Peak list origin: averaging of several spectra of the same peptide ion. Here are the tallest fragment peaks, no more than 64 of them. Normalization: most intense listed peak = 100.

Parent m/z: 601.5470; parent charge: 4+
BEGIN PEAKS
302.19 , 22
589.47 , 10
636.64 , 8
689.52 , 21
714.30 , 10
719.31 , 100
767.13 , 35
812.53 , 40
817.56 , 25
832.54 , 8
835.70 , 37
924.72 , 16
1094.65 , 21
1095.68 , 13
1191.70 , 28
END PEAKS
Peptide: FTAATLEHGM[Oxidation]HPPNAPKPEWR
Certainty: fairly high
Modified residues: oxidation on M10
Intensity explained: 81%
Cleavages seen: 6 of 20
Species: Zea mays
Residues whose order the peaks leave open: F1-T2, A3-E7, G9-H11, P13-A15, P16-R21
Peak assignments: 812.53: y6, 1094.65: y9, 1191.70: y10, 767.13: y13²⁺, 835.70: y14²⁺, 719.31: y19³⁺, 689.52: y18-H2O³⁺, 302.19: b3-H2O, 1095.68: y9 iso1

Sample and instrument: Species: Zea mays. Fragmentation was carried out by HCD. Fragment tolerance: 0.5 m/z.